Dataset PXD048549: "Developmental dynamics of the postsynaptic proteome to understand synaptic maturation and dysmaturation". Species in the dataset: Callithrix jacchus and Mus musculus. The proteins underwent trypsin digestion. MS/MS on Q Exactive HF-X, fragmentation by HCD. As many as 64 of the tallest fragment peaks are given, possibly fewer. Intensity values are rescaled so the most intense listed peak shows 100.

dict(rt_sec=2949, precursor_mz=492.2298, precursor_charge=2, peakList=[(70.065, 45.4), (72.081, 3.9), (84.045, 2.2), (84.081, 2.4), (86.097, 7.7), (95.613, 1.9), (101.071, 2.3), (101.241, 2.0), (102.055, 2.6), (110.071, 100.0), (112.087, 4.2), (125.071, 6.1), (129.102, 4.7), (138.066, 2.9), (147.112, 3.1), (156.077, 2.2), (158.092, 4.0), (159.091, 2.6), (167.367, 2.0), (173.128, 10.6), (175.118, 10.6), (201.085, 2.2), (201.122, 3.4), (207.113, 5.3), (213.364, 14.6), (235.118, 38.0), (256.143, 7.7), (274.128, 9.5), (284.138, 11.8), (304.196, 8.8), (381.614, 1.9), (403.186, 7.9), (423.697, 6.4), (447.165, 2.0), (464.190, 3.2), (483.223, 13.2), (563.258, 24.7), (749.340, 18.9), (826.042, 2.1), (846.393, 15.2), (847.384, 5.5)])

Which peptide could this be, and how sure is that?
{"HPWVC(+58.01)QR": "secure"}

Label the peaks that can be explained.
70.065 (imm P), 72.081 (imm V), 84.045 (imm Q-NH3), 101.071 (imm Q), 110.071 (imm H), 112.087 (imm R-NH3), 158.092 (y1-NH3), 159.091 (imm W), 175.118 (y1), 235.118 (b2), 256.143 (internal PW-CO), 284.138 (internal PW), 403.186 (b3-H2O), 423.697 (y6++), 447.165 (y3-NH3), 464.190 (y3), 483.223 (p-H2O++), 563.258 (y4), 749.340 (y5), 846.393 (y6)